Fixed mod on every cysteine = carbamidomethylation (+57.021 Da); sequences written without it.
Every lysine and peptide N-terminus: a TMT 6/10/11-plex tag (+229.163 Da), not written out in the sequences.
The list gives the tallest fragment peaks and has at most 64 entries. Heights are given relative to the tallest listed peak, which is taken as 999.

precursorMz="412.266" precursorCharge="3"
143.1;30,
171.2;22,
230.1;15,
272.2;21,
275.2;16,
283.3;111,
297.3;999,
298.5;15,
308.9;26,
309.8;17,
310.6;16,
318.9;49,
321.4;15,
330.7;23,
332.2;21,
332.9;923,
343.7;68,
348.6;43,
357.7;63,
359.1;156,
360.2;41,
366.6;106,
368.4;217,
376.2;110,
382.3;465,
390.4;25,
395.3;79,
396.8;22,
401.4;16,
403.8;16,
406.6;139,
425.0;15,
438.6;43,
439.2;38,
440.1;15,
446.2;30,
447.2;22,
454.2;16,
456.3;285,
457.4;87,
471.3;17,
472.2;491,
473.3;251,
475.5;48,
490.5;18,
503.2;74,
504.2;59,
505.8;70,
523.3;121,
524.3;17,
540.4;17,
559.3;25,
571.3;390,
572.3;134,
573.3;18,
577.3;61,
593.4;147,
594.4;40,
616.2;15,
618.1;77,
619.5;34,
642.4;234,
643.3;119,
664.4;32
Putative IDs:
1) LLHAVLSPR [0.99]
Intensity explained: 68%
Bond coverage: 6 of 8
Protein: Regulator of G protein signaling 7 (Rgs7, Q80XD3)
Order not shown by the fragments: L1-L2, P8-R9
Peak labels: y_2 (272.2) | b_3(2+) (297.3) | b_4(2+) (332.9) | y_3 (359.1) | y_3 13C (360.2) | b_5(2+) (382.3) | precursor-18(3+) (406.6) | b_2 (456.3) | b_2 13C (457.4) | y_4 (472.2) | y_5 (571.3) | y_5 13C (572.3) | b_3 (593.4) | b_3 13C (594.4) | y_6 (642.4) | y_6 13C (643.3) | b_4 (664.4)

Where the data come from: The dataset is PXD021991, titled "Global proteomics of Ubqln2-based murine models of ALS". Species listed for the study: Homo sapiens and Mus musculus. The sample: material: hippocampus; tmt channels: Ubqln2 knockout and wild type littermates mixed; method: TMT10-plex SPS-MS3, Orbitrap Fusion; fraction: 2. Digestion was done with trypsin. Note that fragmentation was by CID. MS2 resolution: low (0.5 m/z tolerance).